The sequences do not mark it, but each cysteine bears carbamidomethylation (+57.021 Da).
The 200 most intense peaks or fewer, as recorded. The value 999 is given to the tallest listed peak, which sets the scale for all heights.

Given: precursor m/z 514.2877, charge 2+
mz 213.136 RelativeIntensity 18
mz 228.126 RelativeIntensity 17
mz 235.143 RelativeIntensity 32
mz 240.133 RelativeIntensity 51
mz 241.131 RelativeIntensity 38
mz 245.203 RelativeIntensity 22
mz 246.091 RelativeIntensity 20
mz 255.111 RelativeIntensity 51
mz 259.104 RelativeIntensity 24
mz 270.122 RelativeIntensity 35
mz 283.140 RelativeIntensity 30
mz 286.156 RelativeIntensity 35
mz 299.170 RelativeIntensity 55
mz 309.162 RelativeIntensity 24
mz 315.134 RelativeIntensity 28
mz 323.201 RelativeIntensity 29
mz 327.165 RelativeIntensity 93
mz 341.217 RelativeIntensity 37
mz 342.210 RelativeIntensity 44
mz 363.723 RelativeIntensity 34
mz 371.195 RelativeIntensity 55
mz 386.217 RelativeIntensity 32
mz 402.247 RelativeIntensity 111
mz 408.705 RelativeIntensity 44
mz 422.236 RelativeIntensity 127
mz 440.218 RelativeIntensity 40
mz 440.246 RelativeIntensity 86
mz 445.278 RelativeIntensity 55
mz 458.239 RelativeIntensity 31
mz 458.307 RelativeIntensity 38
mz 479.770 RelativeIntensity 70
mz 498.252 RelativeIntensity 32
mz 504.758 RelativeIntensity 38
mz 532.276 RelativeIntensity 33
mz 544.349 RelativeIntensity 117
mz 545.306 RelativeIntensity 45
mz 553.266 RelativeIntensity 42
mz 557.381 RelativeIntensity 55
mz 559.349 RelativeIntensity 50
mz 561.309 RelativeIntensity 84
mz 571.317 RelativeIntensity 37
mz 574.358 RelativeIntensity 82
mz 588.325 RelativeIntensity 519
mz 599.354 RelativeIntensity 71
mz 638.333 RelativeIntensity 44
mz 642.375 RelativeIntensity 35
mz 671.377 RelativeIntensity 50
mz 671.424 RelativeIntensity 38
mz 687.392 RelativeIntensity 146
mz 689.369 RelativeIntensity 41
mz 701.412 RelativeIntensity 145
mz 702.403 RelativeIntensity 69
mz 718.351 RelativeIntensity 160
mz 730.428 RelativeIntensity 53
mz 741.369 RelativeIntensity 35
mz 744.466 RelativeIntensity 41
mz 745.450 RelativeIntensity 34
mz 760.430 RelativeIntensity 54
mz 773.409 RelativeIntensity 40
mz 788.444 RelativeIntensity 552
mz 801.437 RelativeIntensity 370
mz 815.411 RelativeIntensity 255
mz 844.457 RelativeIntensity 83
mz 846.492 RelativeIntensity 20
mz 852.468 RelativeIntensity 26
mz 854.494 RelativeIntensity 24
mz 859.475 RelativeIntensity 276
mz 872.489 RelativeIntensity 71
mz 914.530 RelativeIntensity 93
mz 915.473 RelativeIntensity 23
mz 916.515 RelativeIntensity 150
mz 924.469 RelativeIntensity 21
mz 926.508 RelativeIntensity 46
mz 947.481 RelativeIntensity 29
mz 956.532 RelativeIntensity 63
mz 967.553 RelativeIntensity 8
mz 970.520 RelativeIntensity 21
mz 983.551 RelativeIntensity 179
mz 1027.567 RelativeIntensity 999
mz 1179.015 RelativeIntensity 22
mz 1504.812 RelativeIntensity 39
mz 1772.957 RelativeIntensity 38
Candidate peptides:
#1 AAPSLLNWR: highly likely, 90%
Precursor error: -0.2 ppm | Bond coverage: 4 of 8 | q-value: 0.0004 | Source protein: Host cell factor 2 (HCFC2, Q9Y5Z7) | Neutral mass: 1026.561 Da | Order not shown by the fragments: A2-P3, L6-R9
Peak annotations: 1027.57 -> p | 788.44 -> y6 | 588.33 -> y4 | 701.41 -> y5 | 422.24 -> b5-18 | 327.17 -> b4 | 440.25 -> b5 | 956.53 -> y8 | 299.17 -> a4 | 240.13 -> b3 | 341.22 -> internal LLN | 286.16 -> y4-17^2 | 386.22 -> y6-17^2 | 309.16 -> b4-18

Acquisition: Sample origin: Homo sapiens. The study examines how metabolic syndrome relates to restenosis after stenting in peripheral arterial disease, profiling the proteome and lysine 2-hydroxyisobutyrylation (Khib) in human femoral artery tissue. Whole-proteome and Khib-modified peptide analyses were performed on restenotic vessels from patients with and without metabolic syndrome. The peptides come from proteins digested with trypsin. Recorded on timsTOF Pro. Fragment peaks have been charge-reduced to 1+ wherever their charge could be determined.